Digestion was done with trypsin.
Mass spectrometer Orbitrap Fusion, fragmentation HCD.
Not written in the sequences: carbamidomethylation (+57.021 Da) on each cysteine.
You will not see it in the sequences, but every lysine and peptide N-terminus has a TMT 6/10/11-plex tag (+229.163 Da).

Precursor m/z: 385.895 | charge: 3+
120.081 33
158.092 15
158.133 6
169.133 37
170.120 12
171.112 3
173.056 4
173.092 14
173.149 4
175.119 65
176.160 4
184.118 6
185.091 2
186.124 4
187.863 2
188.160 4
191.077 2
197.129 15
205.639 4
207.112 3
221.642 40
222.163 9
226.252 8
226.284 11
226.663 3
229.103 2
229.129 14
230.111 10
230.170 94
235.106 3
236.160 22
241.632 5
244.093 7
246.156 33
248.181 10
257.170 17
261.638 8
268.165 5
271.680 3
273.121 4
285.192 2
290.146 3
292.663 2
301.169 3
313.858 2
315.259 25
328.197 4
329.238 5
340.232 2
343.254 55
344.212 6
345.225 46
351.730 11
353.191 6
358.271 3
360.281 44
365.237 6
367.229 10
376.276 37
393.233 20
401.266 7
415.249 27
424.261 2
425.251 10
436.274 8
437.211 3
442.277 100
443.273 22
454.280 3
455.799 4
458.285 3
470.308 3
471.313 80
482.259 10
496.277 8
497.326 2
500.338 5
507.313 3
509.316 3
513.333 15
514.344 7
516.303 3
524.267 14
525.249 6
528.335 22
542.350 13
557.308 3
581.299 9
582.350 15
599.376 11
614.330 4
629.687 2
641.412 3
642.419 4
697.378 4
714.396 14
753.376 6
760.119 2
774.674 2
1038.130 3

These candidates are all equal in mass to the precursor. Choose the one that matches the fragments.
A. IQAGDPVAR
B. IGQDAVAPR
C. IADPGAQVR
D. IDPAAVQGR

Which one? A, IQAGDPVAR.

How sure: very strong, 99%
Explained peaks: 158.092 = y1-NH3 | 169.133 = internal PV-CO | 171.112 = internal VA | 173.056 = internal GD | 175.119 = y1 | 197.129 = internal PV | 221.642 = y4++ | 229.129 = y2-NH3 | 230.170 = tag ion | 244.093 = internal AGD | 246.156 = y2 | 268.165 = internal PVA | 315.259 = a1 | 328.197 = y3-NH3 | 343.254 = b1 | 345.225 = y3 | 425.251 = y4-NH3 | 442.277 = y4 | 471.313 = b2 | 542.350 = b3 | 557.308 = y5 | 582.350 = b4-NH3 | 599.376 = b4 | 614.330 = y6 | 697.378 = b5-NH3 | 714.396 = b5